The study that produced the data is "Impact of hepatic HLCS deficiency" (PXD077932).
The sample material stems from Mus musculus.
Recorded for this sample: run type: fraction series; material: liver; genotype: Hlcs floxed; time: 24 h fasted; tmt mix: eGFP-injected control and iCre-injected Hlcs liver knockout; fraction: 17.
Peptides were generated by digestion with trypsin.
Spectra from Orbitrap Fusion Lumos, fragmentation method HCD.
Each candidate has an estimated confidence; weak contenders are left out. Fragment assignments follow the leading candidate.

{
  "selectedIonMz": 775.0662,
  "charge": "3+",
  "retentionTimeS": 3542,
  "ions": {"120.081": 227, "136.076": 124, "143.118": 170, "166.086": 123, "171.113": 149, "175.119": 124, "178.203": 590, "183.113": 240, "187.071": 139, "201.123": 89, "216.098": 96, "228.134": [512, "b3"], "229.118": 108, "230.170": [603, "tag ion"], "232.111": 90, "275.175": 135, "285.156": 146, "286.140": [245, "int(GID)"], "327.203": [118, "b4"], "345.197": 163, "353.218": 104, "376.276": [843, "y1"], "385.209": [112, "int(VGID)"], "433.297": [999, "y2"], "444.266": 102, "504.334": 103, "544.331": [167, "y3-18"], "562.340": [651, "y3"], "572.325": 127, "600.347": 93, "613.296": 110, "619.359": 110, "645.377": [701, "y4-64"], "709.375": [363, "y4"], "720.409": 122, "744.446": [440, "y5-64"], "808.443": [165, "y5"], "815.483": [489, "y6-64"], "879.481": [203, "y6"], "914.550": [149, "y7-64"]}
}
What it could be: {"GAVVGIDLGTTNSC[+57.0215]VAVM[+15.9949]EGK[+229.1629]": "90%"}
Modified residues: carbamidomethylation on C14, oxidation on M18 and a TMT 6/10/11-plex tag on K21 | Formula: C94[13C]4H168N25[15N]O34S2 | Calculated monoisotopic mass: 2322.1762 Da | Precursor mass error: +0.2 ppm | Share of listed intensity explained: 65% | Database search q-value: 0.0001 | Taxon: Mus musculus | Observed mass: 2322.177 Da | Residues the ladder does not order: G1-V3, G5-V15